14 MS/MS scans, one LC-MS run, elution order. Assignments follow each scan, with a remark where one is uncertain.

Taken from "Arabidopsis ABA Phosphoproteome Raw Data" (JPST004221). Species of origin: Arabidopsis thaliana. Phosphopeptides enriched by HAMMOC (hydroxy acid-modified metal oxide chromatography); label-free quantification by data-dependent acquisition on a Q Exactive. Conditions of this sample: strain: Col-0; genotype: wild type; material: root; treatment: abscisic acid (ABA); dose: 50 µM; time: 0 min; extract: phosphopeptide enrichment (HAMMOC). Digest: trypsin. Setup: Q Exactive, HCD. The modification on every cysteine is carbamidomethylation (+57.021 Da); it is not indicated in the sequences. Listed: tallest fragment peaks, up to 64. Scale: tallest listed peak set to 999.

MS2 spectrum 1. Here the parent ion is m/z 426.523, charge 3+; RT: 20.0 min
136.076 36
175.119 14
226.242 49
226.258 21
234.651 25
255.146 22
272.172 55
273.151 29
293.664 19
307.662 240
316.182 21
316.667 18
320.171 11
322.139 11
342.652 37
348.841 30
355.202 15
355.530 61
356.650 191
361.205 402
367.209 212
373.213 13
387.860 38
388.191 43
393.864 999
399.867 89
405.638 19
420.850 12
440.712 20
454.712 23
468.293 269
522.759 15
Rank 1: YRS[Phospho]RS[Phospho]PVPR [98%]
Modifications: phosphorylation on S3 and phosphorylation on S5
Theoretical neutral mass: 1276.5479 Da
Matched intensity: 56%
Neutral mass: 1276.547 Da
Identified fragments: 175.119 y1, 272.172 y2, 468.293 y4, 234.651 y4++, 320.171 b2, 322.139 b4++, 405.638 b5++, 255.146 y2-NH3, 273.151 b4-H3PO4++, 356.650 b5-H3PO4++, 454.712 b7-H3PO4++, 393.864 parent-H3PO4+++, 420.850 parent-NH3+++, 136.076 Imm-Y

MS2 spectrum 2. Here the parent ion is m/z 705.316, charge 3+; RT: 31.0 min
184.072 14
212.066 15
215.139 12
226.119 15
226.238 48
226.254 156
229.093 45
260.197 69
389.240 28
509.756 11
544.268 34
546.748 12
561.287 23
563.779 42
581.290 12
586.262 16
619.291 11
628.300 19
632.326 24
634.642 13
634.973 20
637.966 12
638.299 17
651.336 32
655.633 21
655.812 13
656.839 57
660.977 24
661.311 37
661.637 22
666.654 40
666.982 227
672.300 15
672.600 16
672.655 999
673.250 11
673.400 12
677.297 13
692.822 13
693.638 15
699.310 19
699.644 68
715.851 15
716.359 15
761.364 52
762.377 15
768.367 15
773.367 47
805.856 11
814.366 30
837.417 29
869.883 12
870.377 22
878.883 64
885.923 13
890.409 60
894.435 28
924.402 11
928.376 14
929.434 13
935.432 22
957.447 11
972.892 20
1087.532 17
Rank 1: NNNKDETIS[Phospho]KEEAGDEIK [99%]
Modifications: phosphorylation on S9
Theoretical neutral mass: 2112.9212 Da
Matched intensity: 64%
Neutral mass: 2112.926 Da
Identified fragments: 260.197 y2, 389.240 y3, 561.287 y5, 632.326 y6, 761.364 y7, 890.409 y8, 509.756 y9++, 229.093 b2, 586.262 b5, 929.434 b8, 1087.532 y10-H3PO4, 651.336 y12-H3PO4++, 715.851 y13-H3PO4++, 773.367 y14-H3PO4++, 837.417 y15-H3PO4++, 894.435 y16-H3PO4++, 212.066 b2-NH3, 563.779 b10-H3PO4++, 628.300 b11-H3PO4++, 692.822 b12-H3PO4++, 814.366 b15-H3PO4++, 878.883 b16-H3PO4++, 935.432 b17-H3PO4++, 672.655 parent-H3PO4+++, 699.310 parent-H2O+++, 699.644 parent-NH3+++, 215.139 TI internal, 716.359 y13-H3PO4++ isotope

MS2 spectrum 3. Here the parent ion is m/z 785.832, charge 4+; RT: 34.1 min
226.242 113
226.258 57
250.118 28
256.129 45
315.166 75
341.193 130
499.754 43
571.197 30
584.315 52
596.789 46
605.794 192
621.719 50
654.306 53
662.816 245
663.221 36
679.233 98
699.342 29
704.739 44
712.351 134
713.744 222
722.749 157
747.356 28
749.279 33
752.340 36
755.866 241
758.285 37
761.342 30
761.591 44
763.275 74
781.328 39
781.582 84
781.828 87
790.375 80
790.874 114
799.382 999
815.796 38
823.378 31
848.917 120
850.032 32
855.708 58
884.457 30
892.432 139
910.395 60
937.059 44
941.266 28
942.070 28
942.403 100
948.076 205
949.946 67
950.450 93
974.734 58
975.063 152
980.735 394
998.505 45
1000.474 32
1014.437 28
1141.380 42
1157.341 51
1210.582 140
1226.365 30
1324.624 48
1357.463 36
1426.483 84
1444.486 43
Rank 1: TVNY[Phospho]DSHDETDSVSSVNPDNGKDKDHGK [85%] / TVNYDS[Phospho]HDETDSVSSVNPDNGKDKDHGK [10%]
Modifications: phosphorylation on Y4
Theoretical neutral mass: 3139.3004 Da
Matched intensity: 78%
Neutral mass: 3139.299 Da
Identified fragments for the first candidate: 341.193 y3, 584.315 y5, 699.342 y6, 884.457 y8, 998.505 y9, 499.754 y9++, 1210.582 y11, 605.794 y11++, 1324.624 y12, 662.816 y12++, 712.351 y13++, 755.866 y14++, 799.382 y15++, 848.917 y16++, 892.432 y17++, 949.946 y18++, 1000.474 y19++, 980.735 y26+++, 315.166 b3, 1141.380 b9, 571.197 b9++, 621.719 b10++, 1357.463 b11, 679.233 b11++, 1444.486 b12, 722.749 b12++, 815.796 b14++, 596.789 y11-H2O++, 654.306 y12-NH3++, 747.356 y14-NH3++, 790.375 y15-H2O++, 790.874 y15-NH3++, 1426.483 b12-H2O, 713.744 b12-H2O++, 763.275 b13-H2O++, 761.342 parent-H3PO4++++, 781.328 parent-H2O++++, 781.582 parent-NH3++++, 761.591 parent-H3PO4++++ isotope, 781.828 parent-NH3++++ isotope, 950.450 y18++ isotope

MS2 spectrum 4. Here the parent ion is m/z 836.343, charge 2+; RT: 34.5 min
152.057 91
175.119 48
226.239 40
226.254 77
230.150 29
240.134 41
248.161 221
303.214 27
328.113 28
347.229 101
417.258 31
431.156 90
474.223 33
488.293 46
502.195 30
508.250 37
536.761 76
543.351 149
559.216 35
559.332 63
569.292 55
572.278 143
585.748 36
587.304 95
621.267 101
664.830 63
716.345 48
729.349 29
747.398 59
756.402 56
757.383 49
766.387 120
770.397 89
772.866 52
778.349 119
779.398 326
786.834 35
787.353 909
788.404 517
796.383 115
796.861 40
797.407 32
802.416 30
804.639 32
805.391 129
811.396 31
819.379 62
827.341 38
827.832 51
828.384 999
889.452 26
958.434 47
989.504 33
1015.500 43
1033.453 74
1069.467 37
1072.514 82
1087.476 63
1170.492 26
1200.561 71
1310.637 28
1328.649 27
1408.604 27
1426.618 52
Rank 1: [Gln->pyro-Glu]-QFGDAGGS[Phospho]SNEAANKR [95%] / [Gln->pyro-Glu]-QFGDAGGSS[Phospho]NEAANKR [5%]
Modifications: cyclisation to pyroglutamate on the N-terminus and phosphorylation on S8
Theoretical neutral mass: 1670.6686 Da
Matched intensity: 31%
Neutral mass: 1670.671 Da
Identified fragments for the first candidate: 175.119 y1, 303.214 y2, 417.258 y3, 488.293 y4, 559.332 y5, 802.416 y7, 889.452 y8, 1170.492 y11, 585.748 y11++, 621.267 y12++, 431.156 b4, 502.195 b5, 559.216 b6, 1015.500 y10-H3PO4, 508.250 y10-H3PO4++, 1072.514 y11-H3PO4, 536.761 y11-H3PO4++, 572.278 y12-H3PO4++, 787.353 parent-H3PO4++, 827.341 parent-H2O++, 827.832 parent-NH3++

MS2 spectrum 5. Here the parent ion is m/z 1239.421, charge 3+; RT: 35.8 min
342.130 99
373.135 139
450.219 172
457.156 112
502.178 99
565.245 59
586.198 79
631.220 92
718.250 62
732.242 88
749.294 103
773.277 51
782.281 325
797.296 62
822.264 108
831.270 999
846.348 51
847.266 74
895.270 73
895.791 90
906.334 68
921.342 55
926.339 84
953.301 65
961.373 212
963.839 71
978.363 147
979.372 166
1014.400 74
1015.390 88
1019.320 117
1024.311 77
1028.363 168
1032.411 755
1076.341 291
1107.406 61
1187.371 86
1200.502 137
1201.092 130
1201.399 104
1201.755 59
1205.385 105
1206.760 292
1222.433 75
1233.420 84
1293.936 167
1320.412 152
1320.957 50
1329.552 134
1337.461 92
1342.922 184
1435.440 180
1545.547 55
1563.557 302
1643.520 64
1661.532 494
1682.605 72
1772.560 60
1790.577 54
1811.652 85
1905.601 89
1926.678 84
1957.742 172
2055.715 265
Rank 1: NEEEESKDAPAES[Phospho]DAEDEPEDDEGGDDS[Phospho]DSESK [90%]
Modifications: phosphorylation on S13 and phosphorylation on S28
Theoretical neutral mass: 3715.2375 Da
Matched intensity: 94%
Neutral mass: 3715.241 Da
Identified fragments: 450.219 y4, 565.245 y5, 732.242 y6, 847.266 y7, 1019.320 y9, 1076.341 y10, 1205.385 y11, 1320.412 y12, 1435.440 y13, 1661.532 y15, 831.270 y15++, 1790.577 y16, 895.791 y16++, 1905.601 y17, 953.301 y17++, 1342.922 y24++, 1201.399 y32+++, 373.135 b3, 502.178 b4, 631.220 b5, 718.250 b6, 846.348 b7, 961.373 b8, 1032.411 b9, 1200.502 b11, 1329.552 b12, 1682.605 b15, 1811.652 b16, 906.334 b16++, 1926.678 b17, 963.839 b17++, 2055.715 b18, 1028.363 b18++, 1320.957 b23++, 749.294 y7-H3PO4, 921.342 y9-H3PO4, 978.363 y10-H3PO4, 1107.406 y11-H3PO4, 1187.371 y11-H2O, 1222.433 y12-H3PO4, 1337.461 y13-H3PO4, 1563.557 y15-H3PO4, 1643.520 y15-H2O, 782.281 y15-H3PO4++, 822.264 y15-H2O++, 1772.560 y16-H2O, 1293.936 y24-H3PO4++, 1014.400 b9-H2O, 1015.390 b9-NH3, 1957.742 b18-H3PO4, 979.372 b18-H3PO4++, 1206.760 parent-H3PO4+++, 1233.420 parent-H2O+++, 342.130 DEP internal, 457.156 PEDD internal, 586.198 PEDDE internal

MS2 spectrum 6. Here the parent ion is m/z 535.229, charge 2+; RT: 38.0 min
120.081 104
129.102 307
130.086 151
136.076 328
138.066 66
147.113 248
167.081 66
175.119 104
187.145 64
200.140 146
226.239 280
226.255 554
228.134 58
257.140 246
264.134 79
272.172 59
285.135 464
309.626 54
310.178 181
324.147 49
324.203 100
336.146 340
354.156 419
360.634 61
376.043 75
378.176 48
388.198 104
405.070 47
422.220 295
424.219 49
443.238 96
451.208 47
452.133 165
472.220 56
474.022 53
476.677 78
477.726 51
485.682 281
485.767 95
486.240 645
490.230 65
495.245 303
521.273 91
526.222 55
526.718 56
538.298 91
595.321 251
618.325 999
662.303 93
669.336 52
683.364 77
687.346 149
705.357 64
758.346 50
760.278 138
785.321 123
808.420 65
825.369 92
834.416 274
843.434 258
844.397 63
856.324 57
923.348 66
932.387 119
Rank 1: HFS[Phospho]PPNYK [99%]
Modifications: phosphorylation on S3
Theoretical neutral mass: 1068.4430 Da
Matched intensity: 55%
Neutral mass: 1068.443 Da
Identified fragments: 147.113 y1, 310.178 y2, 424.219 y3, 521.273 y4, 618.325 y5, 785.321 y6, 932.387 y7, 285.135 b2, 452.133 b3, 760.278 b6, 923.348 b7, 129.102 y1-H2O, 130.086 y1-NH3, 687.346 y6-H3PO4, 834.416 y7-H3PO4, 354.156 b3-H3PO4, 451.208 b4-H3PO4, 662.303 b6-H3PO4, 825.369 b7-H3PO4, 257.140 a2, 486.240 parent-H3PO4++, 526.222 parent-H2O++, 526.718 parent-NH3++, 472.220 PPNY internal, 120.081 Imm-F, 136.076 Imm-Y

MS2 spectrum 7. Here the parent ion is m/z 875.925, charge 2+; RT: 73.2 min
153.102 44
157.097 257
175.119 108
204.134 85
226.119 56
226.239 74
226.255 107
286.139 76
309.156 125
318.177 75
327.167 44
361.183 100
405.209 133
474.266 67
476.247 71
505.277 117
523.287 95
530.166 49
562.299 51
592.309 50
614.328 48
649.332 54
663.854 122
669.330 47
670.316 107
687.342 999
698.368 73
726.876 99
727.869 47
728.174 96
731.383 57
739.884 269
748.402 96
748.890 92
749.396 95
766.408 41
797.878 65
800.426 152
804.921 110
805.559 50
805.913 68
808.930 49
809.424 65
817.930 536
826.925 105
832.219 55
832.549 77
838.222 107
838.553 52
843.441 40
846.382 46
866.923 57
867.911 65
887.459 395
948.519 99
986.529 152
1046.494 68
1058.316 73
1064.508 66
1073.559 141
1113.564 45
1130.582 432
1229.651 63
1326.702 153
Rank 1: GVTS[Phospho]PVGSVSLPNASNGK [98%]
Modifications: phosphorylation on S4
Theoretical neutral mass: 1749.8298 Da
Matched intensity: 56%
Neutral mass: 1749.835 Da
Identified fragments: 204.134 y2, 318.177 y3, 405.209 y4, 476.247 y5, 687.342 y7, 800.426 y8, 887.459 y9, 986.529 y10, 1073.559 y11, 1130.582 y12, 1229.651 y13, 1326.702 y14, 663.854 y14++, 797.878 y16++, 157.097 b2, 1064.508 b11, 669.330 y7-H2O, 670.316 y7-NH3, 1113.564 y12-NH3, 698.368 y15-H3PO4++, 748.890 y16-H3PO4++, 327.167 b4-H3PO4, 523.287 b6-H3PO4, 766.408 b9-H3PO4, 846.382 b9-H2O, 1046.494 b11-H2O, 866.923 parent-H2O++, 749.396 y16-H3PO4++ isotope

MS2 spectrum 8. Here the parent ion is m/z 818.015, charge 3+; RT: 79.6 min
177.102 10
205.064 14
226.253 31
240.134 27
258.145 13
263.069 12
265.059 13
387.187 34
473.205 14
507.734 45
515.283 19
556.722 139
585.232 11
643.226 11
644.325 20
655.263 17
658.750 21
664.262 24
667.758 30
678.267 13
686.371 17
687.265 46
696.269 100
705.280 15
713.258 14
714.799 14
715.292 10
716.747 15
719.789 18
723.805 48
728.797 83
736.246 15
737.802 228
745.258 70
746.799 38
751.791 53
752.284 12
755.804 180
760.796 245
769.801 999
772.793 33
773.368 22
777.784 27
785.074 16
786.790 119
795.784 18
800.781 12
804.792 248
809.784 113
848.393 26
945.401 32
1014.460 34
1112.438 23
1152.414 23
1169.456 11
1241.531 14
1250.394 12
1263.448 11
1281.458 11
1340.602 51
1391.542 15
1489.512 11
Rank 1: DKDDISAEYFGVPS[Phospho]PSGSGSSGGR [45%]
Neutral mass: 2451.023 Da
Identified fragments: 848.393 y10, 1112.438 y12, 556.722 y12++, 1241.531 b11, 1340.602 b12, 1014.460 y12-H3PO4, 507.734 y12-H3PO4++

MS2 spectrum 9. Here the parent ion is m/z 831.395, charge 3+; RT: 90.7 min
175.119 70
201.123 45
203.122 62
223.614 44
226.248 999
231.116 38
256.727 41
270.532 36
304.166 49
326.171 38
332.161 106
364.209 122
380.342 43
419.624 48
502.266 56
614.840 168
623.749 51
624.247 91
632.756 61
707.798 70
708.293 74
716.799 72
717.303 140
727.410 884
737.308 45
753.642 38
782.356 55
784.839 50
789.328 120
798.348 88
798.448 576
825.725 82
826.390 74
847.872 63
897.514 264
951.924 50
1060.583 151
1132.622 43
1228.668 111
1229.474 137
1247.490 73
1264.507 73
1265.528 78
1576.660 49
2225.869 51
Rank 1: QDGLLHT[Phospho]TCGTPAYVAPEVINR [35%] / QDGLLHTT[Phospho]CGTPAYVAPEVINR [30%] / QDGLLHTTCGT[Phospho]PAYVAPEVINR [20%]
Neutral mass: 2491.163 Da
Identified fragments for the first candidate: 175.119 y1, 727.410 y6, 364.209 y6++, 798.448 y7, 897.514 y8, 1060.583 y9, 1228.668 y11, 614.840 y11++, 1264.507 b11, 632.756 b11++, 716.799 b13++, 847.872 b15++, 1247.490 b11-NH3, 623.749 b11-H2O++, 624.247 b11-NH3++, 707.798 b13-H2O++, 708.293 b13-NH3++, 789.328 b14-H2O++, 825.725 parent-NH3+++, 326.171 PEV internal, 332.161 PAY internal, 502.266 PAYVA internal

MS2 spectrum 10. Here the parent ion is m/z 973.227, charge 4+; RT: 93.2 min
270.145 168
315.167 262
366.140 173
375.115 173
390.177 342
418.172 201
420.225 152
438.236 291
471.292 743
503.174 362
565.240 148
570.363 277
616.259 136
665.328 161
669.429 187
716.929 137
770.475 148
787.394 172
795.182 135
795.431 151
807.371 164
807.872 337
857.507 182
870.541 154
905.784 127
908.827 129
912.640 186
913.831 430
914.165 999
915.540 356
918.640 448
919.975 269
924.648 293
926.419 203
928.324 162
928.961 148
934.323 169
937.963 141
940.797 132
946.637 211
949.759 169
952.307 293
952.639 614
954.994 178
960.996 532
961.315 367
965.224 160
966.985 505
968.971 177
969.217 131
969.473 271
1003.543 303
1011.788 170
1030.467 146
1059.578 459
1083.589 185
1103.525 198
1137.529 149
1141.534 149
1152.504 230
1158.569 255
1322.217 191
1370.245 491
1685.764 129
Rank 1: SSGWFGGGATEEVKPKS[Phospho]PHSVEESPQSLGSTVVPVQK [20%] / SSGWFGGGATEEVKPKSPHSVEESPQS[Phospho]LGSTVVPVQK [15%] / SSGWFGGGATEEVKPKSPHSVEES[Phospho]PQSLGSTVVPVQK [15%] / SSGWFGGGAT[Phospho]EEVKPKSPHSVEESPQSLGSTVVPVQK [5%]
Neutral mass: 3888.879 Da
Identified fragments for the first candidate: 471.292 y4, 570.363 y5, 669.429 y6, 770.475 y7, 857.507 y8, 418.172 b4, 565.240 b5, 1011.788 b29+++, 390.177 a4, 968.971 parent-NH3++++, 969.217 parent-NH3++++ isotope, 969.473 parent-NH3++++ 2nd isotope

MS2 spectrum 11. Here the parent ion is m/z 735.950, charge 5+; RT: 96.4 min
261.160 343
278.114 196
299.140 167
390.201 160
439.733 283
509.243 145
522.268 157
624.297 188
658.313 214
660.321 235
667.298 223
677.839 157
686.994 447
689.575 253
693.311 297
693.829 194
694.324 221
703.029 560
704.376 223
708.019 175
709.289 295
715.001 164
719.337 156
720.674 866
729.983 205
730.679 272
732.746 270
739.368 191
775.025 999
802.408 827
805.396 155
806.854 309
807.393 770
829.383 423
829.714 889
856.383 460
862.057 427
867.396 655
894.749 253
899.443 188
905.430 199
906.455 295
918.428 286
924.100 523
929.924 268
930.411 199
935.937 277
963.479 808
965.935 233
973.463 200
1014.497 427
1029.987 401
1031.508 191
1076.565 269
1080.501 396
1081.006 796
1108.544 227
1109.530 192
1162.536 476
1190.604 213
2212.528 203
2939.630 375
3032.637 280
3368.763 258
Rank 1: LKDSTDFVGLNYYTSTFSNHNEKPDPSTPSWK [90%]
Modifications: none
Theoretical neutral mass: 3674.7165 Da
Matched intensity: 51%
Neutral mass: 3674.714 Da
Identified fragments: 802.408 y7, 1014.497 y9, 935.937 y16++, 624.297 y16+++, 1029.987 y18++, 686.994 y18+++, 1080.501 y19++, 720.674 y19+++, 775.025 y20+++, 829.383 y21+++, 867.396 y22+++, 924.100 y24+++, 660.321 b6, 807.393 b7, 906.455 b8, 963.479 b9, 1076.565 b10, 1190.604 b11, 899.443 y8-H2O, 278.114 NY internal, 829.714 y21+++ isotope, 1081.006 y19++ isotope

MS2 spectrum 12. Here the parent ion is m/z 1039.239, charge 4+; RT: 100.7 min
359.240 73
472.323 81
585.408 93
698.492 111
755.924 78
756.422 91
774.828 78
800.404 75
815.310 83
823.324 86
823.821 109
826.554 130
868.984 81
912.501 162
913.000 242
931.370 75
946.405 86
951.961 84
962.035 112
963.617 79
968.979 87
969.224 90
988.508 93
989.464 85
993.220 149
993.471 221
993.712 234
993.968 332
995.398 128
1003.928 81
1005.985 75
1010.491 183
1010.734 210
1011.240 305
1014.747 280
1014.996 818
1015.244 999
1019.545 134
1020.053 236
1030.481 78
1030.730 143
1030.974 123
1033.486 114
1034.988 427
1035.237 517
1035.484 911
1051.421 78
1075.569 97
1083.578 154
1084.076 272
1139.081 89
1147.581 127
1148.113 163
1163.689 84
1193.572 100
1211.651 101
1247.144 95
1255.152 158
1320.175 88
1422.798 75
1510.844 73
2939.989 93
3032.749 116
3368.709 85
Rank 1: S[Phospho]PSQVHHYGNNNTESQQQDVSNLSTSAAEHQILILAR [80%] / SPS[Phospho]QVHHYGNNNTESQQQDVSNLSTSAAEHQILILAR [5%]
Neutral mass: 4152.927 Da
Identified fragments for the first candidate: 359.240 y3, 472.323 y4, 585.408 y5, 698.492 y6, 826.554 y7, 963.617 y8, 1163.689 y10, 1422.798 y13, 868.984 y16++, 912.501 y17++, 962.035 y18++, 1019.545 y19++, 1083.578 y20++, 1255.152 y23++, 823.324 b14++, 1014.747 parent-H3PO4++++, 1034.988 parent-NH3++++, 823.821 b14++ isotope, 913.000 y17++ isotope, 1014.996 parent-H3PO4++++ isotope, 1015.244 parent-H3PO4++++ 2nd isotope, 1020.053 y19++ isotope, 1035.237 parent-NH3++++ isotope, 1035.484 parent-NH3++++ 2nd isotope, 1084.076 y20++ isotope

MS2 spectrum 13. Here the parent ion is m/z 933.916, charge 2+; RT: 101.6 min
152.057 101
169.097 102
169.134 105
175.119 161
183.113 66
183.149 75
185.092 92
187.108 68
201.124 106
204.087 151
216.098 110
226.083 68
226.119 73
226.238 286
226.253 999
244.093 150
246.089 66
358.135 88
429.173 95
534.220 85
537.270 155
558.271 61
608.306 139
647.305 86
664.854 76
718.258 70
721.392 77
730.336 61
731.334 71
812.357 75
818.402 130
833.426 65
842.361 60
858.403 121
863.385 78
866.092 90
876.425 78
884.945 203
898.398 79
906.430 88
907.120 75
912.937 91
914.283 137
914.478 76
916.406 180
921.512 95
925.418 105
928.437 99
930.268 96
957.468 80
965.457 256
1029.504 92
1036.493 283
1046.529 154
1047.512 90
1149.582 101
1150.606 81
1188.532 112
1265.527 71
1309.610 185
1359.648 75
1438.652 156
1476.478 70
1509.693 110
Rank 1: NENAECLADEIADQFK [99%]
Modifications: only the fixed ones
Theoretical neutral mass: 1865.8102 Da
Matched intensity: 25%
Neutral mass: 1865.817 Da
Identified fragments: 537.270 y4, 608.306 y5, 721.392 y6, 965.457 y8, 1036.493 y9, 1149.582 y10, 1309.610 y11, 1438.652 y12, 1509.693 y13, 244.093 b2, 358.135 b3, 429.173 b4, 226.083 b2-H2O, 216.098 a2

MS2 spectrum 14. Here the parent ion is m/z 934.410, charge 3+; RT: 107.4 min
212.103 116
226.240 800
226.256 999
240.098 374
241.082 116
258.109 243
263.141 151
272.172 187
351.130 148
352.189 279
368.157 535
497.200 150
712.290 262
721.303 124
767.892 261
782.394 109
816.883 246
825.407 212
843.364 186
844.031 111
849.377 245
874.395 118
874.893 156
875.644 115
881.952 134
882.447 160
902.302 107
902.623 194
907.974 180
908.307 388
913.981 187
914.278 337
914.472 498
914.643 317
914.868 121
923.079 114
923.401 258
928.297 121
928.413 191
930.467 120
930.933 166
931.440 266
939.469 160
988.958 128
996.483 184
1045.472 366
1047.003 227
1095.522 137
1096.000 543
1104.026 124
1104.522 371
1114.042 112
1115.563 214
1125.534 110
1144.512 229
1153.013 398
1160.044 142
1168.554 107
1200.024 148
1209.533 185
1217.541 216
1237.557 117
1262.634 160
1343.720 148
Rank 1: [Gln->pyro-Glu]-QQQENTNDLDSFFSSISRPNS[Phospho]APR [75%]
Neutral mass: 2800.208 Da
Identified fragments: 272.172 y2, 721.303 y6, 816.883 y14++, 874.395 y15++, 930.933 y16++, 1045.472 y18++, 1096.000 y19++, 1153.013 y20++, 1217.541 y21++, 240.098 b2, 368.157 b3, 497.200 b4, 712.290 b6, 767.892 y14-H3PO4++, 825.407 y15-H3PO4++, 881.952 y16-H3PO4++, 939.469 y17-H3PO4++, 996.483 y18-H3PO4++, 1047.003 y19-H3PO4++, 1104.026 y20-H3PO4++, 1144.512 y20-NH3++, 1168.554 y21-H3PO4++, 351.130 b3-NH3, 212.103 a2, 928.413 parent-H2O+++, 874.893 y15++ isotope, 882.447 y16-H3PO4++ isotope, 931.440 y16++ isotope